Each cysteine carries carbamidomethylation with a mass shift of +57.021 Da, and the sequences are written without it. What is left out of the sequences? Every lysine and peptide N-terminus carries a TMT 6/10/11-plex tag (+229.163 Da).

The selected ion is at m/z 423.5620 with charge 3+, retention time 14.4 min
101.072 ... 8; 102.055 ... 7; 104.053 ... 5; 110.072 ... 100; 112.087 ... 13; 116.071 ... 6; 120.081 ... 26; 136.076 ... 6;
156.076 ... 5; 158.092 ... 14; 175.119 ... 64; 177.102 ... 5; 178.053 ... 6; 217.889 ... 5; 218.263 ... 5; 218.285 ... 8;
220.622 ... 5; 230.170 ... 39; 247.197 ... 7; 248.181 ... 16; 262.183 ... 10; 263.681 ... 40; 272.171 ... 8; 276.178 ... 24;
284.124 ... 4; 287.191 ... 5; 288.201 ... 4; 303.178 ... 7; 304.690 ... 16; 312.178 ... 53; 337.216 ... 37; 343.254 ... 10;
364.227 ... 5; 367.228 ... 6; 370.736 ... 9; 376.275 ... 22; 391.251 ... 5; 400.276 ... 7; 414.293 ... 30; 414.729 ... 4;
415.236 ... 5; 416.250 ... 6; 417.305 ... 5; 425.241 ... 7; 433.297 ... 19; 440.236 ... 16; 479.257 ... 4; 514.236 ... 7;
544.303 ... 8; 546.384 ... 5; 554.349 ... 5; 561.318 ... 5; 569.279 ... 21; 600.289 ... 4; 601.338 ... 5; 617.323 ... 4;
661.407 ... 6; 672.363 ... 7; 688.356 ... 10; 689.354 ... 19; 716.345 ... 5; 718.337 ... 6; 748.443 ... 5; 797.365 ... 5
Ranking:
1. LAHGFSN(+0.98)HR, confident, 99%
Modifications: deamidation on N7 | Formula: C53[13C]4H86N17[15N]O15 | Calculated mass: 1267.6625 Da | Precursor error: +1.3 ppm | Backbone bonds with an ion: 7 of 8 | Protein's organism: Rattus norvegicus | Neutral mass: 1267.664 Da | Order not shown by the fragments: S6-N7
Marked peaks: 110.072 is imm(H) | 175.119 is y1 | 312.178 is y2 | 230.170 is cleaved tag | 414.293 is b2 | 120.081 is imm(F) | 276.178 is b3^2 | 304.690 is b4^2 | 158.092 is y1-NH3 | 112.087 is imm(R-NH3) | 343.254 is b1 | 514.236 is y4 | 718.337 is y6 | 479.257 is b7^2

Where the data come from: Source organism: Rattus norvegicus. Sample conditions: material: adenohypophysis; multiplexed conditions: negative control and GnRH (gonadorelin) treated. The digesting enzyme was trypsin. Which instrument and fragmentation? Q Exactive HF and HCD.